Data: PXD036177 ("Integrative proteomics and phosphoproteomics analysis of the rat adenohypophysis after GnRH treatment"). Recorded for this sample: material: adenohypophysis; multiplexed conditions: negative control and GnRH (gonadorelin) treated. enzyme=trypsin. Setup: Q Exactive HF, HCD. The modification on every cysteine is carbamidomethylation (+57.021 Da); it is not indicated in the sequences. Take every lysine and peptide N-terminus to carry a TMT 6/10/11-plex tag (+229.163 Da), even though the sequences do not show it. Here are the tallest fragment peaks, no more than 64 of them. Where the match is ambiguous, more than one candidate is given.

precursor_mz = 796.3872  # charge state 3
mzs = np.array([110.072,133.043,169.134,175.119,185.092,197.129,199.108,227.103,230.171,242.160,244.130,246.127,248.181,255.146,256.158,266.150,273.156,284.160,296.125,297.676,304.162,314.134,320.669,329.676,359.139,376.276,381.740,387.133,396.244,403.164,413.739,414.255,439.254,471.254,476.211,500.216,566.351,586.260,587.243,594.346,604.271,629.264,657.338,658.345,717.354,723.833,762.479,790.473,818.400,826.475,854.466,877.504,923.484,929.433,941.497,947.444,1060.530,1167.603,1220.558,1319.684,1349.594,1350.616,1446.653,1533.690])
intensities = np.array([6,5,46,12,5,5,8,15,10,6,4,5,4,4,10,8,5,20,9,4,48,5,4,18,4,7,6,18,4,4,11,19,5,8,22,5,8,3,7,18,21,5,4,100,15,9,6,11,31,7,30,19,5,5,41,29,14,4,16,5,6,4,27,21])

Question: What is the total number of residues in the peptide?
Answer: 19 residues long.

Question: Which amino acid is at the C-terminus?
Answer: Arginine (R).

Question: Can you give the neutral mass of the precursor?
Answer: A neutral mass of 2386.140 Da follows from (m/z − 1.00728) × 3.

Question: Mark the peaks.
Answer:
ion	m/z
y1	175.119
y2	304.162
y4	476.211
y5	604.271
y6	717.354
y7	818.400
y8	947.444
y9	1060.530
y10	1220.558
y11	1349.594
y12	1446.653
y12²⁺	723.833
y13	1533.690
b2	414.255
b4	658.345
b6	854.466
b7	941.497
b9	1167.603
y5-H2O	586.260
y5-NH3	587.243
y8-H2O	929.433
b2-H2O	396.244
b4-CH4SO	594.346
b7-CH4SO	877.504
b7-H2O	923.484
a6	826.475
internal PV-CO	169.134
internal SP	185.092
internal PV	197.129
internal PE-CO	199.108
internal PE	227.103
internal PVS-H2O	266.150
internal PVS	284.160
internal SPE-H2O	296.125
internal SPE	314.134
internal PEC	387.133
internal ECL	403.164
internal PECL	500.216
internal PECLE	629.264
imm(C(cam))	133.043
tag ion	230.171

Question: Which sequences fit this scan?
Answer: PSPM(ox)PVSPECLETLQGDER, 0.95

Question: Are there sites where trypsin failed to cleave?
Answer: No.

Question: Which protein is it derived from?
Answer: Chromogranin-A (Chga, P10354), residues 47 to 65.